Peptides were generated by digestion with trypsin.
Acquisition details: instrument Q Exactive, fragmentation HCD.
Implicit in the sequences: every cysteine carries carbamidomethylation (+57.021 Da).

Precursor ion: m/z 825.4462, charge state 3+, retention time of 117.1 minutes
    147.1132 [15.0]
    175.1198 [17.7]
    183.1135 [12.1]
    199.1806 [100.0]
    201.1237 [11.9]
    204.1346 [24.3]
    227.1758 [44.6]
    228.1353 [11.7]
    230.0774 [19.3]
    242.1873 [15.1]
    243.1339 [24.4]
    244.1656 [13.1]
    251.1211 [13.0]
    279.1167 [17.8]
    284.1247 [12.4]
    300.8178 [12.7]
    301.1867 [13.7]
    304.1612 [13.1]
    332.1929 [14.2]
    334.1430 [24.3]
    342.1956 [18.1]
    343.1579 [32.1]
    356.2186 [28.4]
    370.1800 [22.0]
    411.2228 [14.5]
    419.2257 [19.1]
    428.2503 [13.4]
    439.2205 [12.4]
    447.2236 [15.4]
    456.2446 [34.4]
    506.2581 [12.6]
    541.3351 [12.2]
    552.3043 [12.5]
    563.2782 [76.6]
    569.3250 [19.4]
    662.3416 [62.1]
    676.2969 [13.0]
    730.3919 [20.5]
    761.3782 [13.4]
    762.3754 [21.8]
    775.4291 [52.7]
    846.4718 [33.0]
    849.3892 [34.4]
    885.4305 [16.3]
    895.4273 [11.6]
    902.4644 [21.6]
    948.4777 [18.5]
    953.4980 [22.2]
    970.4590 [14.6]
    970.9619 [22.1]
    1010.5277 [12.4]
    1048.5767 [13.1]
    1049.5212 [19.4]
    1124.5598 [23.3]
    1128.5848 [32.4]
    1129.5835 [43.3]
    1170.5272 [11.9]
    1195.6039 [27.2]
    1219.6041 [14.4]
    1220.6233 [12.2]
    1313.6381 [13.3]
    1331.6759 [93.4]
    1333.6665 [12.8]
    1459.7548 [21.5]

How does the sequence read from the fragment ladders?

Precursor record: m/z 825.4462 | charge 3+ | neutral mass 2473.317 Da.

Reading from the C-terminal end, the y series starts at water plus a proton (19.018):
y1 147.1132: +128.0954 = K
y2 204.1346: +57.0214 = G
y 332.1929: +128.0583 = a gap (could be Q, or A + G, in either order)
y 419.2257: +87.0328 = S
y 506.2581: +87.0324 = S
y 563.2782: +57.0201 = G
y 662.3416: +99.0634 = V
y 775.4291: +113.0875 = L/I
y 846.4718: +71.0427 = A
y 1048.5767: +202.1049 = tentatively T + T
y 1331.6759: +283.0992 = a gap (residues unknown)
y 1459.7548: +128.0789 = K
From: last y ion; to: whole peptide (MH+); difference: 1014.57 = a gap (residues unknown)

b ladder (N-terminus first), start = proton (1.007):
b2 227.1758: +226.1685 = tentatively L/I + L/I
b3 342.1956: +115.0198 = D
b4 456.2446: +114.0490 = N
b5 569.3250: +113.0804 = L/I
b 902.4644: +333.1394 = a gap (could be F + W, in either order)

Between the cleavages of b 902.4644 and y 1459.7548, by the precursor mass: 113.11 = L/I

These steps get as far as [gap 226.1685]DNL[gap 333.1394]LK[gap 283.0992][gap 202.1049]ALVGSS[gap 128.0583]GK, leaving the gaps open. Each L may be isoleucine.

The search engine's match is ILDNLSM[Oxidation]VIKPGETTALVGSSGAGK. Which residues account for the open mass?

IL weighs 226.168, for the gap of 226.1685.
SM[Oxidation]V weighs 333.136, for the gap of 333.1394.
PGE weighs 283.117, for the gap of 283.0992.
TT weighs 202.095, for the gap of 202.1049.
GA weighs 128.059, for the gap of 128.0583.
Its calculated mass is 2473.310 Da, and the precursor gives 2473.317.

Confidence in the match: 99%
Ion assignments: {"147.11": "y1", "183.11": "internal LS-H2O", "199.18": "a2", "201.12": "internal LS", "204.13": "y2", "227.18": "b2", "228.14": "internal NL", "230.08": "internal DN", "242.19": "internal IK", "284.12": "internal PGE", "332.19": "y4", "334.14": "internal SM[Oxidation]V", "342.20": "b3", "419.23": "y5", "428.25": "a4", "439.22": "b4-NH3", "447.22": "internal LSM[Oxidation]V", "456.24": "b4", "506.26": "y6", "541.34": "a5", "552.30": "b5-NH3", "563.28": "y7", "569.33": "b5", "662.34": "y8", "730.39": "y16^2", "775.43": "y9", "846.47": "y10", "885.43": "b8-NH3", "902.46": "b8", "953.50": "y20^2", "1048.58": "y12", "1124.56": "y23^2", "1331.68": "y15", "1459.75": "y16"}